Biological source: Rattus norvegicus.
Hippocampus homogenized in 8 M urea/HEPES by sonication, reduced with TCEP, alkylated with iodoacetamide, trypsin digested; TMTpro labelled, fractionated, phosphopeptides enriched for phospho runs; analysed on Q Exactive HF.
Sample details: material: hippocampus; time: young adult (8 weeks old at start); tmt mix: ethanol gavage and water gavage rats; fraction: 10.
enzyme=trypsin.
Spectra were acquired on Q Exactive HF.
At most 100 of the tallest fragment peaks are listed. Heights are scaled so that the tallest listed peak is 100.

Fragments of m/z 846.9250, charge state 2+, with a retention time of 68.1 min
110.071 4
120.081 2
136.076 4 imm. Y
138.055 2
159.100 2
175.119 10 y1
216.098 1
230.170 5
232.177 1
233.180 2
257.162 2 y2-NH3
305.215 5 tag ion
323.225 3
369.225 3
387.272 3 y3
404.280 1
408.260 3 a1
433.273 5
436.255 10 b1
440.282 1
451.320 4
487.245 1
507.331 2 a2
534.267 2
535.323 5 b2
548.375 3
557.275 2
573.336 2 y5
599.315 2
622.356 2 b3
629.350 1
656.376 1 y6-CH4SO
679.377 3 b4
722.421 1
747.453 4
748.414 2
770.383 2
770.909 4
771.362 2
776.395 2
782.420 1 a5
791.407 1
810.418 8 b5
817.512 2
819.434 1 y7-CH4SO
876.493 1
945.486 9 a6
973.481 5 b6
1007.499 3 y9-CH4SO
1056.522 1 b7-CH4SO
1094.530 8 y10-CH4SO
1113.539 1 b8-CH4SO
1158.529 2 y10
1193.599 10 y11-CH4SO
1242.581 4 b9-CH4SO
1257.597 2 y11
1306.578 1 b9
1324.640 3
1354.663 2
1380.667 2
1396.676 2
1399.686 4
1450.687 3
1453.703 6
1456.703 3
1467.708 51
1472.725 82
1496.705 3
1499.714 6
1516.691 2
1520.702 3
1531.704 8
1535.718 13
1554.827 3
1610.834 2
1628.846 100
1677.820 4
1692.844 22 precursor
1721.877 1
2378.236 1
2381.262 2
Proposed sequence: (tmtpro)-MVSGMYM(ox)GELVR 90%
Molecular formula: C66[13C]7H122N16[15N]2O21S3
Error: -0.9 ppm
Share of listed intensity explained: 26%
Bond coverage: 9 of 11
Source protein: Hexokinase-1 (Hk1, P05708)
Location: 296-307
Species: Rattus norvegicus
Stretches of unproven order: G8-E9, L10-V11